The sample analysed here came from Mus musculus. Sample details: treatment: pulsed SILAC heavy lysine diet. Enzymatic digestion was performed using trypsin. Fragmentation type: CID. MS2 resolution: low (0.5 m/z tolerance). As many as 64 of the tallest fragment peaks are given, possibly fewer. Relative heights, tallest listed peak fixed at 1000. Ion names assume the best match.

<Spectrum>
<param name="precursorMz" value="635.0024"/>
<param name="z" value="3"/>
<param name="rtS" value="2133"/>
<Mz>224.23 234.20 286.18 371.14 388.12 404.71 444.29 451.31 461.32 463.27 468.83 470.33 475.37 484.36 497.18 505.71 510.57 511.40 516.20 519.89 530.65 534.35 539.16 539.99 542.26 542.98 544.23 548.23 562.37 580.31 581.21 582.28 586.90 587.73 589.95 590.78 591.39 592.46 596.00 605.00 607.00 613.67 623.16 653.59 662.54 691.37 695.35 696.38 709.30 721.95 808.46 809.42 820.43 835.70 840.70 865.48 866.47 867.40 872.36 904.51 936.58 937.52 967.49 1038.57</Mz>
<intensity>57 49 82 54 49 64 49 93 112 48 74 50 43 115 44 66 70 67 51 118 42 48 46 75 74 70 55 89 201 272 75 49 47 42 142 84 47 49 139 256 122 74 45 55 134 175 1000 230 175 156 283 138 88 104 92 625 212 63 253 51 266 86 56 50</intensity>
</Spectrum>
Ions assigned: [(224.23, "y2"), (234.20, "b2"), (404.71, "y7^2"), (444.29, "b4-NH3"), (451.31, "y4"), (461.32, "b4"), (468.83, "y9^2"), (484.36, "b8^2"), (519.89, "b9^2"), (542.26, "y10^2"), (548.23, "b10^2"), (562.37, "b5"), (580.31, "y5"), (581.21, "y5 iso1"), (596.00, "b11-H2O^2 or y16-H2O^3"), (605.00, "b11^2"), (607.00, "y11^2"), (662.54, "b12^2 or y12-H2O^2"), (691.37, "b6"), (695.35, "y6"), (696.38, "y6 iso1"), (721.95, "y13^2"), (808.46, "y7"), (809.42, "y7 iso1"), (820.43, "b7"), (835.70, "y15^2"), (840.70, "b15^2"), (865.48, "y8"), (866.47, "y8 iso1"), (936.58, "y9"), (937.52, "y9 iso1"), (967.49, "b8"), (1038.57, "b9")]
Best hit: VK[Label:13C(6)]NLTEEM[Oxidation]AGLDENIAK[Label:13C(6)], almost certain, 99%
Chemical formula: C67[13C]12H135N21O30S; Theoretical neutral mass: 1901.9807 Da; Mass error: +2.5 ppm; Explained intensity: 73%